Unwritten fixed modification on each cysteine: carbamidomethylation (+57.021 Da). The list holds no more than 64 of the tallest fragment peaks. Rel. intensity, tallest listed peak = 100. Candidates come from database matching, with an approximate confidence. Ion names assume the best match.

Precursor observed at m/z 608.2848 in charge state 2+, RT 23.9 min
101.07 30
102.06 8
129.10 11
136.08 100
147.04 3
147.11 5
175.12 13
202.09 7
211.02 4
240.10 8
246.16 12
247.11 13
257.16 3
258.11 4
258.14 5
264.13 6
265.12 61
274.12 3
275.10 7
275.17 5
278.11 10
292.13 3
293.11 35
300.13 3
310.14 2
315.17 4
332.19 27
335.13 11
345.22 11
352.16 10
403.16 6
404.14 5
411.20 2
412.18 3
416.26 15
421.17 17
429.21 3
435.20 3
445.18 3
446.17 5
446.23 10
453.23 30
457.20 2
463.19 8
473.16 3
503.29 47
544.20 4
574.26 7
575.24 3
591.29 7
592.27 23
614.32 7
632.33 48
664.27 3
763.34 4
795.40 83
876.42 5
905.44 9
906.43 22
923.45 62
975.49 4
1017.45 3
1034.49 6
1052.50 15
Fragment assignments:
136.08,immonium Y
795.40,y7
923.45,y8
265.12,a2
632.33,y6
503.29,y5
293.11,b2
101.07,immonium Q
453.23,y8-H2O++
906.43,y8-NH3
421.17,b3
1052.50,y9
416.26,y4
175.12,y1
246.16,y2
345.22,y3
905.44,y8-H2O
102.06,immonium E
240.10,int(EQ-H2O)
275.10,b2-H2O
614.32,y6-H2O
1034.49,y9-H2O
403.16,b3-H2O
264.13,int(QY-CO)
258.14,int(SAV)
404.14,b3-NH3
258.11,int(EQ)
292.13,int(QY)
Sequence: YEQYESAVAR
Estimated confidence: 0.99
Mods: none
Elemental formula: C53H78N14O19
Share of listed intensity explained: 75%
Backbone bonds with an ion: 9 of 9
Measured neutral mass: 1214.555 Da
Order taken from the database: none

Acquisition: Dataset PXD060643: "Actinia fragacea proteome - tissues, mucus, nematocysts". The sample derives from Actinia fragacea. Conditions of this sample: material: nematocysts; extract: SDT buffer protein extract, trypsin digest. Proteins were cut into peptides with trypsin. Acquired on Q Exactive HF.